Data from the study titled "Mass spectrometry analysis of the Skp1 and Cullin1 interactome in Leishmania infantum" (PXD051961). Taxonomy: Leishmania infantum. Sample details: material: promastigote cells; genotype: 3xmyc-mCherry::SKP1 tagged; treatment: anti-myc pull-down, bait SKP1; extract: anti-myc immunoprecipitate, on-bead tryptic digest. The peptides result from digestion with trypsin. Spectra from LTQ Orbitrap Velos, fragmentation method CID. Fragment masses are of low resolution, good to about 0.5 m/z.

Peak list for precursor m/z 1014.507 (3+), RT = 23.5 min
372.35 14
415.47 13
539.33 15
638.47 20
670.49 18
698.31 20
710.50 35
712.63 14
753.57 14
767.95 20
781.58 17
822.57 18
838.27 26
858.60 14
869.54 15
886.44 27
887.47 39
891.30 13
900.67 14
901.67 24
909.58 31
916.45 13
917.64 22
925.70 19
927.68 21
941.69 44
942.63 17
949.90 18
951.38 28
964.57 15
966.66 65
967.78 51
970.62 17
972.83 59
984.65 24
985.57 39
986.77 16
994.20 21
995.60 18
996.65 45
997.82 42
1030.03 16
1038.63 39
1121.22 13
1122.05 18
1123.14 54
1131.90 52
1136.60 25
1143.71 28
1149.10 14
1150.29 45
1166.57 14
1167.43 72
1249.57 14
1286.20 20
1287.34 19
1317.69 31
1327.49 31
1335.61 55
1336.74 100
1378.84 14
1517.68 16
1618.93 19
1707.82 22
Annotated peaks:
966.66 → y11
1038.63 → b22++
710.50 → y7
909.58 → y10
994.20 → b21-H2O++
1286.20 → b29++
1122.05 → b25-H2O++
781.58 → y8
372.35 → y3 or b4
1166.57 → b26++
Candidates:
* ANEGESSASGTVEKPFDGVAAAGGAAPAAVPQK (prob. 90%)
Molecular formula: C129H205N37O48
Protein match: Hypothetical_protein_-_conserved (LINF_360032300, A0A6L0Y1Z0)
Protein's organism: Leishmania infantum
Precursor neutral mass: 3040.499 Da
Residues whose order the peaks leave open: A1-A22, G24-A25, P27-A29, V30-K33